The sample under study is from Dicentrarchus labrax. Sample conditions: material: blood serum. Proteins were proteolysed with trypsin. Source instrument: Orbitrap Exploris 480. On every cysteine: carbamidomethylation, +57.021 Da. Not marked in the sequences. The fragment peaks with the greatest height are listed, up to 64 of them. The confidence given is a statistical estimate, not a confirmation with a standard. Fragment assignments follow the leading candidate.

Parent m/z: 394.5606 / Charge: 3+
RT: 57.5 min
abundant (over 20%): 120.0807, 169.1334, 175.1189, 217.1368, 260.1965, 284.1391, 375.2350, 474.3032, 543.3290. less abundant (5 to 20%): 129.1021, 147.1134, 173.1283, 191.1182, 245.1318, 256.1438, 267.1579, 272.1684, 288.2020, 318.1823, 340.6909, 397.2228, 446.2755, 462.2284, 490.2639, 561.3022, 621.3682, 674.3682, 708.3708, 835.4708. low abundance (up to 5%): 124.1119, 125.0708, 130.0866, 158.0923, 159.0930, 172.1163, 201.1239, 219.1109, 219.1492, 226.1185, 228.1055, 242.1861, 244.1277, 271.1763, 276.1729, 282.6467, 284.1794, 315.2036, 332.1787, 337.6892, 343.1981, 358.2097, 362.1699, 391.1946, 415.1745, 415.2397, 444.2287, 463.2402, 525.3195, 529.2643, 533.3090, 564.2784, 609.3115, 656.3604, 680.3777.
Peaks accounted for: [(175.1189, "y1"), (288.2020, "y2"), (375.2350, "y3"), (474.3032, "y4"), (621.3682, "y5"), (835.4708, "y7"), (219.1109, "b2"), (462.2284, "b4"), (561.3022, "b5"), (708.3708, "b6"), (158.0923, "y1-17"), (271.1763, "y2-17"), (358.2097, "y3-17"), (444.2287, "b4-18"), (191.1182, "a2"), (533.3090, "a5"), (680.3777, "a6"), (343.1981, "internal KDV"), (362.1699, "internal DVF"), (391.1946, "internal FKD"), (490.2639, "internal FKDV"), (120.0807, "imm. F")]
Proposed peptides: {"AFKDVFVSLR": "almost certain"}
Elemental formula: C56H88N14O14
Matched intensity: 35%
Backbone bonds with an ion: 8 of 9
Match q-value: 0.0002
Protein: Complement C4B (Chido/Rodgers blood group) (LOC127366977, A0A8C4ES51)
Residues: 813-822